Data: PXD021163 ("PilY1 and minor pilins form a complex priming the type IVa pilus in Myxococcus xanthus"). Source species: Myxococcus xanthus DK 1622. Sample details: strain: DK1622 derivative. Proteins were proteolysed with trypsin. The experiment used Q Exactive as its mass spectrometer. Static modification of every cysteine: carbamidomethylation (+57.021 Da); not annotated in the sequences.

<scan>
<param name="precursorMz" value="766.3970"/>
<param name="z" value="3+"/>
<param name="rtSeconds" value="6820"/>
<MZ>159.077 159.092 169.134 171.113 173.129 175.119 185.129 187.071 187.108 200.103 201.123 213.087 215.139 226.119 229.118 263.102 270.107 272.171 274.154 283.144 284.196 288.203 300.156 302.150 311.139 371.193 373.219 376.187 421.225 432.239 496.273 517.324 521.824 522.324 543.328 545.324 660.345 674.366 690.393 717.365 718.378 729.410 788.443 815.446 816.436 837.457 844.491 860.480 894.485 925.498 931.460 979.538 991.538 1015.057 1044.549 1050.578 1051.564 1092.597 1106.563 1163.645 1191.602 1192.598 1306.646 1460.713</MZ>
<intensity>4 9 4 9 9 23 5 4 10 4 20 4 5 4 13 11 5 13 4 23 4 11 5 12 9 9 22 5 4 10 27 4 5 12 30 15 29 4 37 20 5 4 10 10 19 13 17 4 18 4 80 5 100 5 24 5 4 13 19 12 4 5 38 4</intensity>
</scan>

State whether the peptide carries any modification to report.
Negative.

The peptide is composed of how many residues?
Length: 21 residues.

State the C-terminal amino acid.
Arginine [R].

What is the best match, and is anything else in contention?
RGAFIDGVDLFDPGFFGITPR (99%)

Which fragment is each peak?
internal-GI at 171.113 | y1 at 175.119 | internal-ID-CO at 201.123 | internal-DP at 213.087 | internal-IT at 215.139 | internal-ID at 229.118 | internal-FD at 263.102 | internal-DPG at 270.107 | y2 at 272.171 | internal-PGF at 302.150 | y3 at 373.219 | internal-FID at 376.187 | b4 at 432.239 | y9(2+) at 496.273 | a5 at 517.324 | y5 at 543.328 | b5 at 545.324 | b6 at 660.345 | y6 at 690.393 | b7 at 717.365 | a8 at 788.443 | b8 at 816.436 | y7 at 837.457 | y8 at 894.485 | b9 at 931.460 | y9 at 991.538 | b10 at 1044.549 | y10 at 1106.563 | b11 at 1191.602 | b11 iso1 at 1192.598 | b12 at 1306.646 | b14 at 1460.713

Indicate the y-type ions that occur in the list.
y1, y2, y3, y5, y6, y7, y8, y9 and y10.

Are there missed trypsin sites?
The chain stayed uncut after R1, which makes 1.

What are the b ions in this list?
b4, b5, b6, b7, b8, b9, b10, b11, b12 and b14.

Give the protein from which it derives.
Polyketide synthase (MXAN_4297, Q1D4F1), residues 93 to 113.